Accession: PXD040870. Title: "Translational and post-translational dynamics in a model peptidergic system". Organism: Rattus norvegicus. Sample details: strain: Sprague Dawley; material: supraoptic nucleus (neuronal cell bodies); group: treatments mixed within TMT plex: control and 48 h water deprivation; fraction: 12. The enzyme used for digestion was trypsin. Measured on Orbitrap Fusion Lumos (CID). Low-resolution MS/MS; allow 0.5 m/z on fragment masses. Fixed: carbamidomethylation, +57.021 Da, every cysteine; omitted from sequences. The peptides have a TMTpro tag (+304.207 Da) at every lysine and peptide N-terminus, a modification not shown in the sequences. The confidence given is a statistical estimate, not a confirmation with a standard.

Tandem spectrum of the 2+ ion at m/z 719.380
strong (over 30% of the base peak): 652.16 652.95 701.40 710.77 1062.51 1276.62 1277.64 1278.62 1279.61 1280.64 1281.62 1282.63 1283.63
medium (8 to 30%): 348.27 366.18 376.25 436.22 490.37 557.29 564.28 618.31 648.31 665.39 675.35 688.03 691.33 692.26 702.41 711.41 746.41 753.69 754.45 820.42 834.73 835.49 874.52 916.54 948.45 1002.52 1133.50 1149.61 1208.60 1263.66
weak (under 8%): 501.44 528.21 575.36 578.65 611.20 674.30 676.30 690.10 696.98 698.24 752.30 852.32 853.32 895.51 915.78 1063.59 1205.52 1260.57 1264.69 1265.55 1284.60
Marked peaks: precursor-H2O++ at 710.77 | y_8 at 1062.51 | b_4 at 746.41 | b_1 at 376.25 | b_5 at 874.52 | b_6 at 1002.52 | b_3 at 618.31 | b_8 at 1263.66 | y_6 at 820.42 | b_7 at 1149.61 | y_7 at 948.45 | a_1 at 348.27 | b_2 at 490.37 | y_4 at 564.28 | y_5-NH3 at 675.35 | y_3 at 436.22 | b_8 M+1 at 1264.69 | y_8 M+1 at 1063.59 | y_5-H2O at 674.30
Interpretation: ANQQQQFNR, probability 0.99
Chemical formula: C54[13C]7H97N19[15N]2O19 | Theoretical neutral mass: 1436.7445 Da | Matched intensity: 29% | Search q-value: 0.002 | Neutral mass: 1436.745 Da | Cleavage: one end was not made by the enzyme | Residues whose order the peaks leave open: none